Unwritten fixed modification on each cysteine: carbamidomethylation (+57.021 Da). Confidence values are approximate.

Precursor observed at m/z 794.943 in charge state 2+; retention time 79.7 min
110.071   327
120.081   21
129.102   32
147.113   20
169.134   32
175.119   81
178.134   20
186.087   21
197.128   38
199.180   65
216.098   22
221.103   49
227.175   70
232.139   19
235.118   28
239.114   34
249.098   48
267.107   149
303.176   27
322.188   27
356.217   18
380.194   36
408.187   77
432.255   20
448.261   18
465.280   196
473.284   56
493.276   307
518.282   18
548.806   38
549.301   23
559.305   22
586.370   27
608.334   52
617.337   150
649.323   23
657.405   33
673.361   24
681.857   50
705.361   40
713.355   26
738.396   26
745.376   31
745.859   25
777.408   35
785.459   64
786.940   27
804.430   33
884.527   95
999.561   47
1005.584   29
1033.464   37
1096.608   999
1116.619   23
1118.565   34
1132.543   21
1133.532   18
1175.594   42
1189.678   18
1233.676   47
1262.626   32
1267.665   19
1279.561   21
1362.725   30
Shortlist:
1. LLEHPDVQAIGLGAR (prob. 0.99)
Elemental formula: C70H117N21O21 | Calculated mass: 1587.8733 Da | Intensity explained: 77% | Bonds covered: 12 of 14 | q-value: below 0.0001 | Measured neutral mass: 1587.871 Da | Residues whose order the peaks leave open: G11-L12, G13-A14
Marked peaks:
110.071   327 [imm. H]
120.081   21 [?]
129.102   32 [?]
147.113   20 [?]
169.134   32 [?]
175.119   81 [y1]
178.134   20 [?]
186.087   21 [?]
197.128   38 [?]
199.180   65 [a2]
216.098   22 [?]
221.103   49 [?]
227.175   70 [b2]
232.139   19 [?]
235.118   28 [int. HP]
239.114   34 [int. EH-CO]
249.098   48 [int. EH-H2O]
267.107   149 [int. EH]
303.176   27 [y3]
322.188   27 [?]
356.217   18 [b3]
380.194   36 [int. LEH]
408.187   77 [?]
432.255   20 [?]
448.261   18 [?]
465.280   196 [a4]
473.284   56 [y5]
493.276   307 [b4]
518.282   18 [?]
548.806   38 [y11^2+]
549.301   23 [?]
559.305   22 [?]
586.370   27 [y6]
608.334   52 [y12-H2O^2+]
617.337   150 [y12^2+]
649.323   23 [?]
657.405   33 [y7]
673.361   24 [?]
681.857   50 [y13^2+]
705.361   40 [b6]
713.355   26 [?]
738.396   26 [y14^2+]
745.376   31 [?]
745.859   25 [?]
777.408   35 [?]
785.459   64 [y8]
786.940   27 [?]
804.430   33 [b7]
884.527   95 [y9]
999.561   47 [y10]
1005.584   29 [?]
1033.464   37 [?]
1096.608   999 [y11]
1116.619   23 [b10]
1118.565   34 [?]
1132.543   21 [?]
1133.532   18 [?]
1175.594   42 [?]
1189.678   18 [?]
1233.676   47 [y12]
1262.626   32 [?]
1267.665   19 [?]
1279.561   21 [?]
1362.725   30 [y13]

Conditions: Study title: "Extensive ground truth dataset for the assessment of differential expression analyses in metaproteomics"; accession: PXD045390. Protease used: trypsin. Precursors were fragmented using HCD; instrument: Orbitrap Exploris 480.